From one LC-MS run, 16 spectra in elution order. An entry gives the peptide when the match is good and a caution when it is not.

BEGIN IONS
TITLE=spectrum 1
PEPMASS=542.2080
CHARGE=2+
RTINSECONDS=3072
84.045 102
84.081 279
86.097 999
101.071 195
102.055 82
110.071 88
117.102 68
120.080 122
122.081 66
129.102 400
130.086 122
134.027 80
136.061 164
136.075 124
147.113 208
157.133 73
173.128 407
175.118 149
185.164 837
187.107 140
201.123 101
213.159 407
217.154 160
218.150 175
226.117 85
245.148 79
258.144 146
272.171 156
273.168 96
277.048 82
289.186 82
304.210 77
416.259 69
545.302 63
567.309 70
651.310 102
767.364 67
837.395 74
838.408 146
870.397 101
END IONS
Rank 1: C[+58.0055]DTC[+58.0055]EAVAR [0.75]; something else [0.25]
Annotation: 175.118: y1, 84.045: immonium E-H2O, 277.048: b2, 102.055: immonium E, 134.027: a1, 416.259: y4, 545.302: y5

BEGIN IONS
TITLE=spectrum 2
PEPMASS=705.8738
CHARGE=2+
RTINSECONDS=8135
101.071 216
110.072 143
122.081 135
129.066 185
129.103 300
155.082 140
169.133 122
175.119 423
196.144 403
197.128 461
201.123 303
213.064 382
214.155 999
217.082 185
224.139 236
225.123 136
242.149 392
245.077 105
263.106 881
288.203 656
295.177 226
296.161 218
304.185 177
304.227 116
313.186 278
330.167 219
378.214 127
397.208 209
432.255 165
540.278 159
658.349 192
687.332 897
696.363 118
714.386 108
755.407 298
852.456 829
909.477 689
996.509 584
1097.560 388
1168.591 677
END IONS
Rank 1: QIATSGPPPESGLR as its M+1 isotope [0.99]
Modifications: none
Calculated monoisotopic mass: 1408.7310 Da
Organism: Callithrix jacchus
Annotation: 214.155: a2, 852.456: y8, 909.477: y9, 1168.591: y12, 288.203: y2, 996.509: y10, 175.119: y1, 242.149: b2, 1097.560: y11, 755.407: y7, 313.186: b3, 224.139: b2-H2O, 295.177: b3-H2O, 296.161: b3-NH3, 101.071: a1, 397.208: b4-NH3, 658.349: y6, 217.082: internal ES, 432.255: y4, 540.278: b6-H2O, 155.082: internal GP, 225.123: b2-NH3, 696.363: prec-H2O^2

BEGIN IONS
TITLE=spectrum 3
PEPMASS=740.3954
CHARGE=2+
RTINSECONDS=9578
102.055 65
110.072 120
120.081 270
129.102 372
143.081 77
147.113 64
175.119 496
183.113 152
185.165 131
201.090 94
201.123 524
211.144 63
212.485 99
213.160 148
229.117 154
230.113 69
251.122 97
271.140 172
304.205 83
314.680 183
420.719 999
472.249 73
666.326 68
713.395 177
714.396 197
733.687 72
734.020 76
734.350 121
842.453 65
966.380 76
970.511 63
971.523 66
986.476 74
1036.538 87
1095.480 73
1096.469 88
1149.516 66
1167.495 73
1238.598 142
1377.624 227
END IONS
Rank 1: KLSDSYSNTLPVR [0.80]; something else [0.20]
Annotation: 175.119: y1, 1238.598: y11, 1036.538: y9

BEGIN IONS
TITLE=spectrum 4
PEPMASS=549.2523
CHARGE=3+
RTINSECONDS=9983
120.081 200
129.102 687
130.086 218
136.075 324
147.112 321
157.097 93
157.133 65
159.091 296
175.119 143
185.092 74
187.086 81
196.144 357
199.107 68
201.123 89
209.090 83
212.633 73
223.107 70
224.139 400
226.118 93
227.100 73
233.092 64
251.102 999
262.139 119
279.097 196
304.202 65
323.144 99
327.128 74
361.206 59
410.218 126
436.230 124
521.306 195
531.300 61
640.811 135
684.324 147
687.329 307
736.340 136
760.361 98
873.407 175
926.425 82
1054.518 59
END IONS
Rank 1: N[+0.9840]YSPEKDFEEMKK [0.85]; something else [0.15]
Modifications: deamidation on N1
Calculated monoisotopic mass: 1644.7341 Da
Annotation: 251.102: a2, 129.102: y1-H2O, 136.075: immonium Y, 147.112: y1, 130.086: y1-NH3, 120.081: immonium F, 279.097: b2, 684.324: y11^2, 640.811: y10^2, 926.425: y7, 1054.518: y8

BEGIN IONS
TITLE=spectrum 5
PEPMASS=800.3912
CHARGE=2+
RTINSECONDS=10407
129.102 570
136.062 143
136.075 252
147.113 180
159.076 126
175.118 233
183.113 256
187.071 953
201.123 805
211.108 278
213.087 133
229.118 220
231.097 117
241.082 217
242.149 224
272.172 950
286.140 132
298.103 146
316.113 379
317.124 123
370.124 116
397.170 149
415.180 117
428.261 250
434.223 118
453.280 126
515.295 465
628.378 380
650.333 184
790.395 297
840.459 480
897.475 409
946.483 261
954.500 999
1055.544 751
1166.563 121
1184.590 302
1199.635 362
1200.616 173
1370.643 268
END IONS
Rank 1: EVGEETGGPDLSGVPR as its M+1 isotope [0.99]
Modifications: none
Calculated monoisotopic mass: 1597.7584 Da
Organism: Callithrix jacchus
Annotation: 954.500: y10, 187.071: internal GE, 272.172: y2, 201.123: a2, 1055.544: y11, 840.459: y8, 515.295: y5, 897.475: y9, 628.378: y6, 316.113: internal GEE, 1184.590: y12, 211.108: b2-H2O, 1370.643: y14, 428.261: y4, 175.118: y1, 229.118: b2, 397.170: b4-H2O, 298.103: internal GEE-H2O, 213.087: internal PD, 286.140: b3, 159.076: internal TG, 1166.563: y12-H2O, 231.097: internal ET, 415.180: b4

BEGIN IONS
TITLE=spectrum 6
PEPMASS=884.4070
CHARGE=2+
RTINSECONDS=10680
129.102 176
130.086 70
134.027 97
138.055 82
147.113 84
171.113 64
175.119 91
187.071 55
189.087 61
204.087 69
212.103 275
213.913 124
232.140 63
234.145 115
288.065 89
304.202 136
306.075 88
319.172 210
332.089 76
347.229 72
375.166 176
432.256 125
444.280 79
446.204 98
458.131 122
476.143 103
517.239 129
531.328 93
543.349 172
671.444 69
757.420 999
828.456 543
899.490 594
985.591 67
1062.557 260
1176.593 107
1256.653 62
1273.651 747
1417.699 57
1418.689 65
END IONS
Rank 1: TSC[+58.0055]GSPNYAAPEVISGR as its M+1 isotope [0.99]
Modifications: carboxymethylation on C3
Calculated monoisotopic mass: 1765.7941 Da
Annotation: 757.420: y7, 1273.651: y12, 899.490: y9, 828.456: y8, 212.103: internal PN, 1062.557: y10, 319.172: y3, 375.166: internal PNY, 517.239: internal PNYAA, 432.256: y4, 1176.593: y11, 476.143: b5-H2O, 446.204: internal PNYA, 531.328: y5, 175.119: y1, 288.065: internal SC[+58.0055]G-H2O, 306.075: internal SC[+58.0055]G, 332.089: b3-H2O, 232.140: y2, 189.087: b2, 1417.699: y14

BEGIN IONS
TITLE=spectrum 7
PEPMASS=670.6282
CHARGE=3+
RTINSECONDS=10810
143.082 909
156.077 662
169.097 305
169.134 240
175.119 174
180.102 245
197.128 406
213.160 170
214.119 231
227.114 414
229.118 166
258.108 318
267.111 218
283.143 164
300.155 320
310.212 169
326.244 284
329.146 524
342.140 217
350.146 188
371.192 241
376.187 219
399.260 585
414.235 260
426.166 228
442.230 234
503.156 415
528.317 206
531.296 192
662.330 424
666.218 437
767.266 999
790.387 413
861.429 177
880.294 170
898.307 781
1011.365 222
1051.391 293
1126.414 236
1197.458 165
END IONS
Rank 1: TDDKIC[+58.0055]DSDPAQMENIR as its M+1 isotope [0.90]
Modifications: carboxymethylation on C6
Calculated monoisotopic mass: 2007.8514 Da
Annotation: 662.330: y5, 790.387: y6, 1051.391: b9, 531.296: y4, 861.429: y7, 175.119: y1

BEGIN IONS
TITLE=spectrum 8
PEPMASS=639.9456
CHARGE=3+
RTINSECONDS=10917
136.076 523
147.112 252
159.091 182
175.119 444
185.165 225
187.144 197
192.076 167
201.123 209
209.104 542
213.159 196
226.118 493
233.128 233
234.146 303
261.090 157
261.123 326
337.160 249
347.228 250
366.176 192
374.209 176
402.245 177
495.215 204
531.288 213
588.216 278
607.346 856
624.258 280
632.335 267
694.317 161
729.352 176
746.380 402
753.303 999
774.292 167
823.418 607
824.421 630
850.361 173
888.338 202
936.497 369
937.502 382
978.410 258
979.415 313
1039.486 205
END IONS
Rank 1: AHQLVMEGYNWC[+58.0055]HDR as its M+1 isotope [0.90]
Modifications: carboxymethylation on C12
Calculated monoisotopic mass: 1915.8094 Da
Annotation: 209.104: b2, 136.076: immonium Y, 175.119: y1, 588.216: y4, 337.160: b3, 888.338: y6, 159.091: immonium W, 774.292: y5

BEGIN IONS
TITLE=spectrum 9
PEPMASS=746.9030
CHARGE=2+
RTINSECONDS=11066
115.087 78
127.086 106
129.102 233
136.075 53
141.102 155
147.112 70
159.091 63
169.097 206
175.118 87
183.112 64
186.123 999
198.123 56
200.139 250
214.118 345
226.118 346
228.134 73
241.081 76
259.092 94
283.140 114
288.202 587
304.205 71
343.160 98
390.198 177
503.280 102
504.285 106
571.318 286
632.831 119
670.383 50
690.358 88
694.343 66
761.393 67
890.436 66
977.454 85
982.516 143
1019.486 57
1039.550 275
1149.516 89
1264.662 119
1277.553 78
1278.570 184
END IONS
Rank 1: NLPQGPSQVPADLR as its M+1 isotope [0.99]
Modifications: none
Calculated monoisotopic mass: 1490.7841 Da
Organism: Callithrix jacchus
Annotation: 288.202: y2, 571.318: y5, 1039.550: y10, 200.139: a2, 982.516: y9, 1264.662: y12, 632.831: y12^2, 283.140: internal PQG, 175.118: y1, 228.134: b2, 694.343: b7, 670.383: y6

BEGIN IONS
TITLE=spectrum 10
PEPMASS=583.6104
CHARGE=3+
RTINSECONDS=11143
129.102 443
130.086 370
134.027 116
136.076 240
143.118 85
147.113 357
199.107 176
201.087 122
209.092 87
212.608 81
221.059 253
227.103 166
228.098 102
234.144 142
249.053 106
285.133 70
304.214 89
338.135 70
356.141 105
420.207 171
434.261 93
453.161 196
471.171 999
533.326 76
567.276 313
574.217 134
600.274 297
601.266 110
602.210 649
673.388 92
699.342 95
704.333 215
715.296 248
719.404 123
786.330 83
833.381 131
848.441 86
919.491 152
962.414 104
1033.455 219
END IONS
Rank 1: DRVNDVC[+58.0055]TN[+0.9840]GQDLIK [0.85]; something else [0.15]
Modifications: carboxymethylation on C7 and deamidation on N9
Calculated monoisotopic mass: 1747.8047 Da
Annotation: 129.102: y1-H2O, 130.086: y1-NH3, 147.113: y1, 600.274: b5, 1033.455: y9-NH3, 699.342: b6, 673.388: y6

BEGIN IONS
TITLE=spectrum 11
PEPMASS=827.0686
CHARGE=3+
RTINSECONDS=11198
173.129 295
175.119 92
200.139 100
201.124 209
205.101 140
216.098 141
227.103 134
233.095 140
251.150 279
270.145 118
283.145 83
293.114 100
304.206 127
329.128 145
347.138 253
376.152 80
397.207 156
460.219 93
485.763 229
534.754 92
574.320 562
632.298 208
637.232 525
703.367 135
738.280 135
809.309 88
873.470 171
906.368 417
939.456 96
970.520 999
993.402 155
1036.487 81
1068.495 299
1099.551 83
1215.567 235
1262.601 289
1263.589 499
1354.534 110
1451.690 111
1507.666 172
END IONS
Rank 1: IHPSTSTSQEFYEPGLEPSATAK as its M+2 isotope [0.90]
Modifications: none
Calculated monoisotopic mass: 2476.1758 Da
Organism: Callithrix jacchus
Annotation: 970.520: y10, 574.320: y6, 1068.495: b10, 251.150: b2, 1215.567: b11, 485.763: y10^2, 201.124: y2-NH3, 1507.666: b13, 873.470: y9, 397.207: internal EPGL, 216.098: internal SQ, 703.367: y7, 227.103: internal EP, 200.139: y2-H2O, 293.114: internal YE, 939.456: b9, 534.754: b10^2, 1099.551: y11

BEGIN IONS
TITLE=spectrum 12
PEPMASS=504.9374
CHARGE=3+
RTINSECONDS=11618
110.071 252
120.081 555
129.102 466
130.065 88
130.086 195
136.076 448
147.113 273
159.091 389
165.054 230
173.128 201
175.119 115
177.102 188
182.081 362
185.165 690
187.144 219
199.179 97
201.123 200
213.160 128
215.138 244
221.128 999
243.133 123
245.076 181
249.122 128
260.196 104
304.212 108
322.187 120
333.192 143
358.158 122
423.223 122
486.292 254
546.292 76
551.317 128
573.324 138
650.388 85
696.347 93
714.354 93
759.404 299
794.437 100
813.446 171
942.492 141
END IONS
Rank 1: VIEDIEYVKFEK as its M+1 isotope [0.99]
Modifications: none
Calculated monoisotopic mass: 1510.7919 Da
Organism: Callithrix jacchus
Annotation: 185.165: a2, 120.081: immonium F, 129.102: y1-H2O, 136.076: immonium Y, 147.113: y1, 130.086: y1-NH3, 813.446: y6, 942.492: y7, 213.160: b2, 551.317: y4, 423.223: y3, 358.158: internal IED, 650.388: y5

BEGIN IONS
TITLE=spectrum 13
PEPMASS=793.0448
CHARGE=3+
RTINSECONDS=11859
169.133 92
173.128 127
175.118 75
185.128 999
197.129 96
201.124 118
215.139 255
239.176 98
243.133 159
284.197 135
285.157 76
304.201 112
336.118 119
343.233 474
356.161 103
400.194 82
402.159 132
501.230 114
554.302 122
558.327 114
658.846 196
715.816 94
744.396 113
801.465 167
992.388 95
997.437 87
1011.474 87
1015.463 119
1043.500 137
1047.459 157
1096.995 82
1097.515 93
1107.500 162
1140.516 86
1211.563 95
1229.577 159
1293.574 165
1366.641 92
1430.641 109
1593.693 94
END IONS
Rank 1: ALVTDNAVYHWSM[+15.9949]EGESQPVK [0.90]
Modifications: oxidation on M13
Calculated monoisotopic mass: 2376.1056 Da
Annotation: 185.128: b2, 343.233: y3, 1293.574: y11, 1107.500: y10, 1229.577: y11-CH4SO, 1047.459: y18^2, 1043.500: y10-CH4SO, 284.197: b3, 402.159: internal TDNA, 173.128: internal VT-CO, 1015.463: y18-CH4SO^2, 201.124: internal VT, 558.327: y5, 744.396: y7, 1430.641: y12, 197.129: internal PV, 1593.693: y13, 715.816: y12^2, 1366.641: y12-CH4SO, 169.133: internal PV-CO, 1096.995: y19^2, 400.194: internal VYH, 285.157: internal NAV

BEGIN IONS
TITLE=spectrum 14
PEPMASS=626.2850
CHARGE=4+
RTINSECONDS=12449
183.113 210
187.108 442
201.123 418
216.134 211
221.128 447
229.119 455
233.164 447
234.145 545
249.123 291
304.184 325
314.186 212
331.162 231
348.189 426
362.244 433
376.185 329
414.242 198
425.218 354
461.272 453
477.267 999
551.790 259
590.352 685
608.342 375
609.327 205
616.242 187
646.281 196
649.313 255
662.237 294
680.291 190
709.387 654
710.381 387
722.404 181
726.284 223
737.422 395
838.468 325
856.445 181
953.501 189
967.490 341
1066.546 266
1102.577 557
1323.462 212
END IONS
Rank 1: YSEHFSIHC[+58.0055]C[+58.0055]PPFTFLN[+0.9840]SKK [0.85]; something else [0.15]
Modifications: carboxymethylation on C9, carboxymethylation on C10 and deamidation on N17
Calculated monoisotopic mass: 2501.1032 Da
Organism: Callithrix jacchus
Annotation: 477.267: y4, 590.352: y5, 362.244: y3, 737.422: y6, 376.185: internal FLN[+0.9840], 838.468: y7, 662.237: b10^2, 331.162: internal N[+0.9840]SK, 1323.462: b10

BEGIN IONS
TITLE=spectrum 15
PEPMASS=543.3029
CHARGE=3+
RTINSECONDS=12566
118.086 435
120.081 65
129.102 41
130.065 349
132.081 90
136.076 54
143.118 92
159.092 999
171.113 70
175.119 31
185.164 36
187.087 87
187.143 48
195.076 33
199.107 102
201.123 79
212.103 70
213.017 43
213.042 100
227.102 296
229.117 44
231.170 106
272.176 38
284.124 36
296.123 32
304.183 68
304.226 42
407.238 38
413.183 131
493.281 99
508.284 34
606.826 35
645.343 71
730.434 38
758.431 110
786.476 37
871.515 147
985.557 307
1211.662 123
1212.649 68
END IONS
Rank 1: AVVHTHLLNPEWLV [0.99]
Modifications: none
Calculated monoisotopic mass: 1626.8882 Da
Annotation: 159.092: immonium W, 118.086: y1, 985.557: b9, 227.102: internal PE, 871.515: b8, 413.183: internal PEW, 1211.662: b11, 758.431: b7, 231.170: y2, 199.107: internal PE-CO, 493.281: b9^2, 143.118: a2, 645.343: b6, 212.103: internal NP, 171.113: b2, 730.434: a7, 407.238: b4, 508.284: b5

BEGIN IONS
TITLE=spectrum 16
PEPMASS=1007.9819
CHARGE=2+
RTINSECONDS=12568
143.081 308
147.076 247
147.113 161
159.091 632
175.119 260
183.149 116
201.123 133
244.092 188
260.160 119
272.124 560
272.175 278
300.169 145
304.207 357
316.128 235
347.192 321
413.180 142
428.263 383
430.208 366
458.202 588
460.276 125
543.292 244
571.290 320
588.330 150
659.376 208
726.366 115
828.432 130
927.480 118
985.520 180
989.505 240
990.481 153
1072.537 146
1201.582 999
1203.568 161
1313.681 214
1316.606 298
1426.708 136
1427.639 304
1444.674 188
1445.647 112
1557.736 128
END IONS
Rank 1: AAEWIQDPDGSWAQIAEK [0.99]
Modifications: none
Calculated monoisotopic mass: 2013.9432 Da
Organism: Callithrix jacchus
Annotation: 1201.582: y11, 159.091: immonium W, 458.202: b4, 272.124: b3, 430.208: a4, 347.192: y3, 571.290: b5, 143.081: b2, 1427.639: b13, 1316.606: y12, 272.175: internal WI-CO, 543.292: a5, 989.505: y9, 316.128: internal EW, 659.376: y6, 244.092: internal QD, 1444.674: y13, 147.113: y1, 588.330: y5, 300.169: internal WI, 828.432: y7-NH3, 1557.736: y14, 460.276: y4

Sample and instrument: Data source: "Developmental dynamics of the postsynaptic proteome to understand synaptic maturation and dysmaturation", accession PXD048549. Species listed for the study: Callithrix jacchus and Mus musculus. Protease used: trypsin. Precursors were fragmented using HCD; instrument: Q Exactive HF-X.